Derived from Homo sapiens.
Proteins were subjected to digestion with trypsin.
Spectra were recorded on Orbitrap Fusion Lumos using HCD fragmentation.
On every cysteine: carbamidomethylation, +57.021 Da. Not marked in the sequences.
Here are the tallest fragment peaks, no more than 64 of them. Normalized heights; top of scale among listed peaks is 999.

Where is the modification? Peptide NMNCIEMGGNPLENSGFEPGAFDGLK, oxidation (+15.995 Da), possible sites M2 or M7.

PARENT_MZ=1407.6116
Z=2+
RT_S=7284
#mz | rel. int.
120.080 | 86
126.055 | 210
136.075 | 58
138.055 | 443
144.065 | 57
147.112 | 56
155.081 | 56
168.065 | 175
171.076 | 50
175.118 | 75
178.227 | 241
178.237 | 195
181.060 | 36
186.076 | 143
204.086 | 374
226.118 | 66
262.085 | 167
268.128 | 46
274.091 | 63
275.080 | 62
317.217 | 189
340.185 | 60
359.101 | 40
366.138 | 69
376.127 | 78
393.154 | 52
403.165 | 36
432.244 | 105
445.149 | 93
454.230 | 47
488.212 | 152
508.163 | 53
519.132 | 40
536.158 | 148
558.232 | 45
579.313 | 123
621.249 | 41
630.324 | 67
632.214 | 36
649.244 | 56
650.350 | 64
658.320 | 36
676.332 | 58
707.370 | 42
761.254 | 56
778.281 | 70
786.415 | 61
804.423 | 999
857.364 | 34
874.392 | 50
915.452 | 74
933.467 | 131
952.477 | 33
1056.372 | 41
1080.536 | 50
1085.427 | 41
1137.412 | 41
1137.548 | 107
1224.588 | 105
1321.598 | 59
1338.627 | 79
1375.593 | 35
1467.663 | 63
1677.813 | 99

A modification at M2 accounts for b2 at 262.085, b3 at 376.127 and b4 at 536.158, whereas one at M7 does not. The modification sits at M2, so the peptide is NM(+15.99)NCIEMGGNPLENSGFEPGAFDGLK.

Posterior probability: 0.99
Assignments: 804.423 is y8, 317.217 is y3, 262.085 is b2, 488.212 is internal-PGAFD, 536.158 is b4, 933.467 is y9, 579.313 is y5, 1137.548 is y11, 432.244 is y4, 1224.588 is y12, 1677.813 is y16, 120.080 is imm(F), 1338.627 is y13, 376.127 is b3, 915.452 is y9-18, 778.281 is b6, 226.118 is internal-PGA, 650.350 is y6, 1467.663 is y14, 275.080 is internal-NC, 786.415 is y8-18, 340.185 is internal-PLE, 1321.598 is y13-17, 761.254 is b6-17, 649.244 is b5, 155.081 is internal-PG, 147.112 is y1, 508.163 is a4, 1080.536 is y10, 454.230 is internal-NPLE, 707.370 is y7, 621.249 is a5, 1137.412 is b10, 359.101 is b3-17, 519.132 is b4-17, 632.214 is b5-17, 403.165 is internal-CIE